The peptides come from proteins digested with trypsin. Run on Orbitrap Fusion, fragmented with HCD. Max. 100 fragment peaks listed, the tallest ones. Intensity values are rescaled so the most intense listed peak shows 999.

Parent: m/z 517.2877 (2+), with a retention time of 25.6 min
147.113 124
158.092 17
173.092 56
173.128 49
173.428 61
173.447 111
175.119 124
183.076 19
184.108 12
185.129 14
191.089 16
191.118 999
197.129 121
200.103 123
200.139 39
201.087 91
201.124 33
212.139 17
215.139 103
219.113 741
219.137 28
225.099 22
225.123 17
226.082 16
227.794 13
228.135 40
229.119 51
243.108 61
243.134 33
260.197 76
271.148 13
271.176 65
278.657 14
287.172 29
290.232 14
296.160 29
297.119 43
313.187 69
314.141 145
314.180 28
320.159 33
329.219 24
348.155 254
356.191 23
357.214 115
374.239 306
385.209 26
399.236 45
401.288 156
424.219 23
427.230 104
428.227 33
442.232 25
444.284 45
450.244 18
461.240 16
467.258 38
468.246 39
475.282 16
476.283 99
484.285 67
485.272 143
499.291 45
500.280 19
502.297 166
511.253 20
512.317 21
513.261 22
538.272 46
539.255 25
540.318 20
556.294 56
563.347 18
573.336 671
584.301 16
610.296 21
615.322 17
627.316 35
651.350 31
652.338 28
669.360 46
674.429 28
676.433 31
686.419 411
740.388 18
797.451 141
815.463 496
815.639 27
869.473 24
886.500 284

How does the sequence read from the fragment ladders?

With a charge of 2+, the precursor at m/z 517.2877 amounts to 1032.561 Da as a neutral molecule.

From a start of water plus a proton (19.018), the y ions read from the C-terminal end:
y1 147.113: +128.095 = K
y2 260.197: +113.084 = L/I
y3 374.239: +114.042 = N
y4 502.297: +128.058 = Q
y5 573.336: +71.039 = A
y6 686.419: +113.083 = L/I
y7 815.463: +129.044 = E
y8 886.500: +71.037 = A
Last y ion to whole peptide (MH+): 147.07 = F

Reading from the N-terminal end, the b series starts at a proton (1.007):
b2 219.113: +218.106 = maybe A + F; order not shown
b3 348.155: +129.042 = E
b4 461.240: +113.085 = L/I

Calculated mass 1032.560 Da; matched peptide FAEIAQNLK. The masses do not tell L from I, so that choice is not read from the ladders.

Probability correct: 99%
Assignments: 147.113 [y1], 173.092 [int AE-CO], 183.076 [int AE-H2O], 185.129 [int IA], 191.118 [a2], 200.103 [int AQ], 200.139 [int NL-CO], 201.087 [int AE], 215.139 [int EI-CO], 219.113 [b2], 225.123 [int EI-H2O], 228.135 [int NL], 243.108 [int QN], 243.134 [int EI], 260.197 [y2], 278.657 [y5-NH3 2+], 287.172 [y5 2+], 313.187 [int IAQ], 320.159 [a3], 348.155 [b3], 356.191 [int QNL], 357.214 [y3-NH3], 374.239 [y3], 385.209 [int AEIA], 427.230 [int IAQN], 442.232 [int EIAQ], 461.240 [b4], 484.285 [y4-H2O], 485.272 [y4-NH3], 502.297 [y4], 573.336 [y5], 686.419 [y6], 797.451 [y7-H2O], 815.463 [y7], 869.473 [y8-NH3], 886.500 [y8]